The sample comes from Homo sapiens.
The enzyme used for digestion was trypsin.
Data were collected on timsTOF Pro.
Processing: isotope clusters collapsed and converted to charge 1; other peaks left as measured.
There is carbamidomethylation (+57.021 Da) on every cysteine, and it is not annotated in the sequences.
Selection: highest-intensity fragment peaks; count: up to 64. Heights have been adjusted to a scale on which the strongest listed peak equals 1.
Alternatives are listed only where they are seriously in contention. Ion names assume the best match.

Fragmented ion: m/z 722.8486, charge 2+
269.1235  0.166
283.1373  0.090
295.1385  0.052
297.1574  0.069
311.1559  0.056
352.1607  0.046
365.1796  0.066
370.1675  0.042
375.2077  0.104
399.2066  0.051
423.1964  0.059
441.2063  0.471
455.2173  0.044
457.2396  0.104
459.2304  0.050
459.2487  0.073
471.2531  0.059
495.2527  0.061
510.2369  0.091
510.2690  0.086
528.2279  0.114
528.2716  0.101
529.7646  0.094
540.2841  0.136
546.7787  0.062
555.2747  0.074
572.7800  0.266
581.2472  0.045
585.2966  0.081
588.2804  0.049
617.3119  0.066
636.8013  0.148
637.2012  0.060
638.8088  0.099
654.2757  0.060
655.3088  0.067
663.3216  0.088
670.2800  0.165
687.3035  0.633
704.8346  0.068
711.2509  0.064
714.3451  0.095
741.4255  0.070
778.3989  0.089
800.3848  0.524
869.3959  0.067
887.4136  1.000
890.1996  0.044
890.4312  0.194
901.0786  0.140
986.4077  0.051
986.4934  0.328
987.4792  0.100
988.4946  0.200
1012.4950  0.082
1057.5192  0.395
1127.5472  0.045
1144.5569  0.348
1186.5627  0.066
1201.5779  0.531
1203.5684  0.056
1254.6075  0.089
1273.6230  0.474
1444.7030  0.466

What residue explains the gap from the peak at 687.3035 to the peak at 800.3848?
Gap of 113.0813 observed, consistent with residue mass 113.0841 for leucine or isoleucine (L/I).

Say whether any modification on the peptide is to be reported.
No, nothing to report.

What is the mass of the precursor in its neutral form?
In daltons, 1443.683, from (m/z − 1.00728) × 2.

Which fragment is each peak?
283.14 -> b4-H2O, 370.17 -> b5-H2O, 399.21 -> y3, 441.21 -> b6-H2O, 510.24 -> y4-NH3, 540.28 -> b7-H2O, 572.78 -> y10^2, 636.80 -> y12^2, 663.32 -> y13-H2O^2, 670.28 -> y5-NH3, 687.30 -> y5, 714.35 -> prec-NH3^2, 800.38 -> y6, 869.40 -> y7-H2O, 887.41 -> y7, 986.49 -> y8, 1057.52 -> y9, 1144.56 -> y10, 1201.58 -> y11, 1254.61 -> y12-H2O, 1444.70 -> prec

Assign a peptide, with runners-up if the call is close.
TAAGSAVSICQHSR
ID confidence: confident

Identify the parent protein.
Huntingtin (HTT, P42858), residues 269 to 282.